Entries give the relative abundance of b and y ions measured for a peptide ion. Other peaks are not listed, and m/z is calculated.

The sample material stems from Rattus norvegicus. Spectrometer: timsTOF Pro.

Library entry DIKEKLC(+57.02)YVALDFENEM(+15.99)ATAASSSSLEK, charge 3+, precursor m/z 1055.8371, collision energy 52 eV
476.271 0.49 = y4
563.304 0.36 = y5
650.336 0.36 = y6
664.306 0.26 = y13²⁺
737.368 0.49 = y7
808.405 0.41 = y8
879.442 0.45 = y9
916.896 0.49 = y17²⁺
980.490 0.57 = y10
1050.529 0.54 = b8
1051.527 0.33 = y11
1057.992 0.59 = b17²⁺
1058.491 1.00 = y20²⁺
1302.104 0.36 = b23²⁺

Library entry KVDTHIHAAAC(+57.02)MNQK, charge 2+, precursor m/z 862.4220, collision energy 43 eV
343.198 0.82 = b3
520.255 0.53 = y4
581.304 0.89 = b5
694.388 0.77 = b6
822.360 0.63 = y7
893.397 0.37 = y8
973.521 0.39 = b9
1030.456 0.74 = y9
1143.540 1.00 = y10
1204.589 0.18 = b11
1280.599 0.82 = y11
1381.646 0.84 = y12

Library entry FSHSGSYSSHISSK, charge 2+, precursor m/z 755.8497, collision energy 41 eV
321.177 1.00 = y3
372.167 0.61 = b3
434.261 0.43 = y4
459.199 0.78 = b4
571.320 0.61 = y5
603.252 0.96 = b6
658.352 0.35 = y6
745.384 0.79 = y7
766.315 0.80 = b7
908.447 0.89 = y8
940.380 0.49 = b9
995.479 0.37 = y9
1052.501 0.54 = y10
1139.533 0.82 = y11

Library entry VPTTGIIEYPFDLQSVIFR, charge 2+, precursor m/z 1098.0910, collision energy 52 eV
298.176 0.95 = b3
435.271 0.88 = y3
456.245 0.59 = b5
569.329 0.95 = b6
621.372 0.89 = y5
682.413 1.00 = b7
749.430 0.45 = y6
811.456 0.76 = b8
862.515 0.59 = y7
974.519 0.50 = b9
977.541 0.26 = y8
1221.663 0.62 = y10
1333.667 0.99 = b12
1384.726 0.30 = y11

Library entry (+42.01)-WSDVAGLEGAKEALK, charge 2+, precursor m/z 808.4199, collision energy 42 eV
260.197 0.19 = y2
316.129 0.60 = b2
331.234 0.47 = y3
530.225 0.27 = b4
658.283 0.39 = b6
716.430 1.00 = y7
771.367 0.29 = b7
845.473 0.62 = y8
900.410 0.24 = b8
958.557 0.41 = y9
1356.643 0.23 = b13

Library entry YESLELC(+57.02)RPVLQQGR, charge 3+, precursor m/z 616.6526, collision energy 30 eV
293.113 0.37 = b2
360.199 0.19 = y3
380.145 0.22 = b3
477.286 0.10 = y8²⁺
488.258 0.03 = y4
493.229 0.06 = b4
526.247 0.12 = b8²⁺
557.301 0.51 = y9²⁺
601.342 0.10 = y5
613.843 0.50 = y10²⁺
622.272 0.31 = b5
624.308 0.10 = b10²⁺
678.364 0.95 = y11²⁺
680.850 0.08 = b11²⁺
700.410 0.08 = y6
734.906 0.24 = y12²⁺
735.356 0.08 = b6
744.879 0.06 = b12²⁺
778.422 1.00 = y13²⁺
797.463 0.28 = y7
842.944 0.43 = y14²⁺
895.387 0.08 = b7
1051.488 0.01 = b8
1247.609 0.05 = b10
1360.693 0.10 = b11

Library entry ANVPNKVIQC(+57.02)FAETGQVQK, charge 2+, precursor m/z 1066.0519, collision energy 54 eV
723.415 0.53 = b7
789.410 0.79 = y7
836.499 0.83 = b8
860.447 0.38 = y8
964.557 0.15 = b9
1007.516 0.83 = y9
1167.546 0.56 = y10
1342.694 0.61 = b12
1408.689 1.00 = y12

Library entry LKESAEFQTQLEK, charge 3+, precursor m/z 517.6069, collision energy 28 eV
276.155 0.33 = y2
329.674 0.63 = b6²⁺
389.239 0.53 = y3
458.261 0.41 = b4
517.298 0.39 = y4
517.761 0.24 = b9²⁺
529.298 0.31 = b5
618.346 0.89 = y5
658.341 1.00 = b6
746.404 0.48 = y6
805.409 0.33 = b7
893.473 0.37 = y7
1022.515 0.06 = y8
1034.515 0.52 = b9

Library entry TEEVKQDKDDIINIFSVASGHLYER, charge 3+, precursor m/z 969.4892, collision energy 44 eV
459.209 0.55 = b4
633.317 0.63 = y11²⁺
651.315 0.70 = b11²⁺
715.362 0.91 = b6
717.368 0.83 = y5
746.881 1.00 = y13²⁺
764.878 0.60 = b13²⁺
774.389 0.38 = y6
821.420 0.58 = b14²⁺
861.421 0.37 = y7
932.458 0.62 = y8
1118.559 0.09 = y10
1265.627 0.18 = y11
1414.706 0.47 = b12

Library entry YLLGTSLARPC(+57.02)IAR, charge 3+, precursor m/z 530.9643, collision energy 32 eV
246.156 0.07 = y2
277.155 0.06 = b2
359.240 0.06 = y3
386.716 0.08 = y6²⁺
390.239 0.07 = b3
519.271 0.08 = y4
522.293 0.13 = y9²⁺
572.816 0.14 = y10²⁺
601.327 0.69 = y11²⁺
616.324 0.12 = y5
657.869 1.00 = y12²⁺
714.411 0.24 = y13²⁺
1201.647 0.03 = y11

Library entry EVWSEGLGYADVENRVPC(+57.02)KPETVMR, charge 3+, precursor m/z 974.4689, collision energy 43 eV
415.198 0.34 = b3
559.278 0.46 = y9²⁺
631.272 0.39 = b5
688.294 0.83 = b6
732.371 0.47 = y6
743.885 0.31 = y12²⁺
801.378 0.38 = b7
808.406 0.42 = y13²⁺
853.394 0.49 = b15²⁺
857.940 0.39 = y14²⁺
858.399 0.23 = b8
860.466 0.21 = y7
915.453 1.00 = y15²⁺
950.972 0.47 = y16²⁺
951.455 0.52 = b17²⁺
1021.463 0.21 = b9
1032.504 0.48 = y17²⁺
1061.014 0.79 = y18²⁺
1095.518 0.24 = b19²⁺
1117.549 0.51 = y9
1117.556 0.54 = y19²⁺
1146.067 0.63 = y20²⁺
1207.527 0.35 = b11
1210.589 0.38 = y21²⁺
1254.104 0.36 = y22²⁺
1306.595 0.07 = b12
1347.144 0.40 = y23²⁺
1435.638 0.34 = b13

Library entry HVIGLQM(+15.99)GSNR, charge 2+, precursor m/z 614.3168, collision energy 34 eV
237.135 0.99 = b2
350.219 0.77 = b3
433.215 1.00 = y4
580.251 0.25 = y5
648.383 0.71 = b6
708.309 0.29 = y6
795.418 0.31 = b7
878.415 0.90 = y8
991.499 0.83 = y9
1090.567 0.28 = y10

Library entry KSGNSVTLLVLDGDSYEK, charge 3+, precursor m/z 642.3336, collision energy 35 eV
276.155 0.40 = y2
287.153 0.56 = b6²⁺
387.199 0.39 = b4
394.219 0.48 = b8²⁺
439.219 0.71 = y3
474.231 0.68 = b5
513.243 0.88 = y9²⁺
526.251 0.46 = y4
626.327 0.40 = y11²⁺
698.299 0.72 = y6
700.375 0.29 = b14²⁺
813.326 1.00 = y7
926.410 0.32 = y8
1025.479 0.57 = y9
1138.563 0.34 = y10

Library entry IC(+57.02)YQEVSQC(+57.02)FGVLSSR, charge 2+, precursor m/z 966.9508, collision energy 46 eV
349.183 0.74 = y3
437.185 0.80 = b3
462.267 0.72 = y4
561.336 1.00 = y5
565.244 0.73 = b4
618.357 0.54 = y6
694.286 0.22 = b5
765.425 0.79 = y7
793.355 0.47 = b6
925.456 0.70 = y8
1008.445 0.31 = b8
1053.515 0.57 = y9
1140.547 0.71 = y10
1239.615 0.12 = y11
1372.566 0.34 = b11
1496.716 0.20 = y13
1659.780 0.24 = y14